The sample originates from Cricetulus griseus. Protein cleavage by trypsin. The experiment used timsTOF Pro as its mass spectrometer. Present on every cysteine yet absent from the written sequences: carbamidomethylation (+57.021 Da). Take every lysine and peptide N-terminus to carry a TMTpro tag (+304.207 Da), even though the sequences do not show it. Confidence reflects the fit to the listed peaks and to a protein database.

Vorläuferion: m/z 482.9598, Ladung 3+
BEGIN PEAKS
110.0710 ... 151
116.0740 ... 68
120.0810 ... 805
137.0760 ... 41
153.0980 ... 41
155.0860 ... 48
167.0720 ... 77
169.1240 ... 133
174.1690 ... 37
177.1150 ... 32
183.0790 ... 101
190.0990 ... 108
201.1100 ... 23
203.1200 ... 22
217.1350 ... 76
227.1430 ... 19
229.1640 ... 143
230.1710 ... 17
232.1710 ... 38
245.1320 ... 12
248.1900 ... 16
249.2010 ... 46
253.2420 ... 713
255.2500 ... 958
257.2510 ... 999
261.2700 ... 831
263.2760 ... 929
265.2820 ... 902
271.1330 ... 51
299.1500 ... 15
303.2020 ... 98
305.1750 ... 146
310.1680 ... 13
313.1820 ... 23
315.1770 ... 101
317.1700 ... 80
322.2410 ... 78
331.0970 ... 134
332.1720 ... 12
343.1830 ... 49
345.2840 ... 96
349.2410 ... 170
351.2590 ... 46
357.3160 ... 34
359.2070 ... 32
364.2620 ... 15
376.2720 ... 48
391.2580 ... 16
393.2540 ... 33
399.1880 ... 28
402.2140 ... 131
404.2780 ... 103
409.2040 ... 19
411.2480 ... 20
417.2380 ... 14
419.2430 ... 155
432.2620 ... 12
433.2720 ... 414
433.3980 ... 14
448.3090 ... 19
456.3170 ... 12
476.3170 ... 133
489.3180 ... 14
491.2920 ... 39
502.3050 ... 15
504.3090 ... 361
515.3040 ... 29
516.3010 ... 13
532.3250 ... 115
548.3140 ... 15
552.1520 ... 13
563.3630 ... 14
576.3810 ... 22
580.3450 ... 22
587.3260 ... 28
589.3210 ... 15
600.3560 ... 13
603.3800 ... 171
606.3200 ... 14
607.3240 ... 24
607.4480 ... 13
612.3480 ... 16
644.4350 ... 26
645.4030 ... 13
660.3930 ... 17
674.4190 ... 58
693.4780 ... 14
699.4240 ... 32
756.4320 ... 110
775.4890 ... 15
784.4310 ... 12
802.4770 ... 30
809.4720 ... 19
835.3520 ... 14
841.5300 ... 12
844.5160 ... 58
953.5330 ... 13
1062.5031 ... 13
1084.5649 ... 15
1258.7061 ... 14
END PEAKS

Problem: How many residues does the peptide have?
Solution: The peptide is 10 residues long.

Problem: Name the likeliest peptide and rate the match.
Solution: QAVAQILPFR
Confidence in the match: 99%

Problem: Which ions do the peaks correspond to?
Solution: 120.08 [immonium F]; 402.21 [y3-17]; 419.24 [y3]; 433.27 [b1]; 476.32 [a2]; 504.31 [b2]; 515.30 [y4-17]; 532.33 [y4]; 603.38 [b3]; 645.40 [y5]; 674.42 [b4]; 756.43 [y6-17]; 802.48 [b5]; 844.52 [y7]

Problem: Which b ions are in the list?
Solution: b1, b2, b3, b4 and b5.

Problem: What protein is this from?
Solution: GDH/6PGL endoplasmic bifunctional protein (H6pd, A0A9J7JB88), residues 214 to 223; it is shared, with other genes numbering 2.

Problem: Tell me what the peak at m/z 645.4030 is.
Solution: It is y5 at m/z 645.4030: the last 5 residues (ILPFR), charge 1+.

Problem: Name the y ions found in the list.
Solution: y3, y4, y5 and y7.